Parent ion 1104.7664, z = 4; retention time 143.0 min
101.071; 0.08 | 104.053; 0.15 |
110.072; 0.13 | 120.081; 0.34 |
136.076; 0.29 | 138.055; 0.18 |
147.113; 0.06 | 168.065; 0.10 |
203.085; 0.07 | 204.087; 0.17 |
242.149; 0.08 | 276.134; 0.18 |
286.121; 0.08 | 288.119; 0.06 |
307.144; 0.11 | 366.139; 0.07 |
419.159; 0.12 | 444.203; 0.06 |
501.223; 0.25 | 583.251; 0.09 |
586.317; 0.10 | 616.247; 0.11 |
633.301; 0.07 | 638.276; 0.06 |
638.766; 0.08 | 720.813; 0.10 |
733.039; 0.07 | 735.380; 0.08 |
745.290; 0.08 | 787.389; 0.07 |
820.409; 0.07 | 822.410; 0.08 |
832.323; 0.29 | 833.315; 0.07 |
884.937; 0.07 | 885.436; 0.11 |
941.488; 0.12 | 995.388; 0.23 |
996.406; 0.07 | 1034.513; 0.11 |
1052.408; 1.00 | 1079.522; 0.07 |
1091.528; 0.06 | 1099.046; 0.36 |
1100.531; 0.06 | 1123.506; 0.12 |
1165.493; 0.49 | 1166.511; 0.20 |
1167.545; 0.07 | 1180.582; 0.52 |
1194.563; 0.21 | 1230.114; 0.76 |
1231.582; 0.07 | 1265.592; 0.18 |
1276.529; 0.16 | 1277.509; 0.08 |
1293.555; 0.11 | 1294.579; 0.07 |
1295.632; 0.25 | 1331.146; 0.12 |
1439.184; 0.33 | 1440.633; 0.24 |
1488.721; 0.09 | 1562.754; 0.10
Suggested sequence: IGINAEHSWADAPIVGHLWEYVMATDVFQLGYSEDGHC(cam)K
Reliability: very high
Theoretical neutral mass: 4415.0416 Da | Error: -1.2 ppm | Share of listed intensity explained: 86% | Neutral mass: 4415.036 Da | Residues the ladder does not order: I1-H7, W9-A10, P13-H17, T25-D26
Fragment matches: 101.071 -> Imm-Q, 104.053 -> Imm-M, 110.072 -> Imm-H, 120.081 -> Imm-F, 136.076 -> Imm-Y, 147.113 -> y1, 203.085 -> int(MA), 242.149 -> int(QL), 276.134 -> int(FQ), 288.119 -> int(ATD), 307.144 -> y2, 419.159 -> int(MATD), 444.203 -> y3, 501.223 -> y4, 583.251 -> y10²⁺, 616.247 -> y5, 633.301 -> b12²⁺, 638.276 -> y11-H2O²⁺, 638.766 -> y11-NH3²⁺, 720.813 -> y12²⁺, 733.039 -> b20³⁺, 735.380 -> b7, 745.290 -> y6, 787.389 -> b21³⁺, 820.409 -> b22³⁺, 822.410 -> b8, 832.323 -> y7, 884.937 -> b17²⁺, 885.436 -> b17²⁺ iso1, 941.488 -> b18²⁺, 995.388 -> y8, 1034.513 -> b19²⁺, 1052.408 -> y9, 1079.522 -> b10, 1099.046 -> b20²⁺, 1165.493 -> y10, 1166.511 -> y20-NH3²⁺, 1180.582 -> b21²⁺, 1194.563 -> b11, 1230.114 -> b22²⁺, 1265.592 -> b12, 1276.529 -> y11-NH3, 1293.555 -> y11, 1295.632 -> b23²⁺, 1331.146 -> b24²⁺, 1439.184 -> b26²⁺, 1440.633 -> y12, 1488.721 -> b27²⁺

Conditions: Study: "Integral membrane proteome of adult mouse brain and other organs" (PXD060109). Sample from Mus musculus. Digestion of the proteins employed trypsin.